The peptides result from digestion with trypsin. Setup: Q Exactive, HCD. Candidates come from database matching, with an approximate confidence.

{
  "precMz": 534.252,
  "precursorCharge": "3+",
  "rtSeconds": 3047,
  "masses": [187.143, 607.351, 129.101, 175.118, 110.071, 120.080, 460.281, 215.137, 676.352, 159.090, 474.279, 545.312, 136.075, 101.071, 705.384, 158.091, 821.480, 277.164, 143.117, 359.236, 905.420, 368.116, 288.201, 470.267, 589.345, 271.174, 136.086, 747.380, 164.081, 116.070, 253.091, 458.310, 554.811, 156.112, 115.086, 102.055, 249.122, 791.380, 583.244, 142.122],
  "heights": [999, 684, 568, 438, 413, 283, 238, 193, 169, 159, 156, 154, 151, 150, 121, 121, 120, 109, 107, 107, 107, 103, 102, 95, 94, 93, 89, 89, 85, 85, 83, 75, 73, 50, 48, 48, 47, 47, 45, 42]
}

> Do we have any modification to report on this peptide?
No.

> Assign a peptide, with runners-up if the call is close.
SKDDHLNDMAWLR (prob. 0.98)

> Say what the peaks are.
y1 175.12; y2 288.20; y3 474.28; y4 545.31; y5 676.35; y6 791.38; y7 905.42; b5 583.24; y1-NH3 158.09; y2-NH3 271.17; DDH internal 368.12; immonium H 110.07; immonium W 159.09

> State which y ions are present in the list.
y1, y2, y3, y4, y5, y6 and y7.